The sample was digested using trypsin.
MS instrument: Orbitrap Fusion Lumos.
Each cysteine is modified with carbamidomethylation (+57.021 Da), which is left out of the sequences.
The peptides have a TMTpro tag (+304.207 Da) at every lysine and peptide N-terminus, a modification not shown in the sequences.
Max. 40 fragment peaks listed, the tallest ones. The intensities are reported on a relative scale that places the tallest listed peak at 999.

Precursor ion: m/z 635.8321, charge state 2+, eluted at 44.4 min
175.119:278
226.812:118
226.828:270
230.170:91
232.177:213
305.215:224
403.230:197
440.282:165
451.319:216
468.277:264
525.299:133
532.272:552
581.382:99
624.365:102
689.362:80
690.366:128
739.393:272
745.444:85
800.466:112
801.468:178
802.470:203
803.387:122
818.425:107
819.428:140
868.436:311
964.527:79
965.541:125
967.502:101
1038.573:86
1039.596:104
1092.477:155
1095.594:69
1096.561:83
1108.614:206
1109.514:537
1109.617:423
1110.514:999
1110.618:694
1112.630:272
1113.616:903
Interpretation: YGVDEVER
How sure: 0.99
Other contenders: none in contention
Modified residues: only the fixed ones | Theoretical neutral mass: 1269.6526 Da | Backbone bonds with an ion: 7 of 7 | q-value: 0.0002 | Precursor neutral mass: 1269.650 Da | Order not shown by the fragments: none
Peak labels:
175.119:278 <y1>
226.812:118 <?>
226.828:270 <?>
230.170:91 <?>
232.177:213 <?>
305.215:224 <tag ion>
403.230:197 <y3>
440.282:165 <a1>
451.319:216 <?>
468.277:264 <b1>
525.299:133 <b2>
532.272:552 <y4>
581.382:99 <?>
624.365:102 <b3>
689.362:80 <?>
690.366:128 <?>
739.393:272 <b4>
745.444:85 <?>
800.466:112 <?>
801.468:178 <?>
802.470:203 <?>
803.387:122 <y7>
818.425:107 <?>
819.428:140 <?>
868.436:311 <b5>
964.527:79 <?>
965.541:125 <?>
967.502:101 <b6>
1038.573:86 <?>
1039.596:104 <?>
1092.477:155 <?>
1095.594:69 <?>
1096.561:83 <?>
1108.614:206 <?>
1109.514:537 <?>
1109.617:423 <?>
1110.514:999 <?>
1110.618:694 <?>
1112.630:272 <?>
1113.616:903 <?>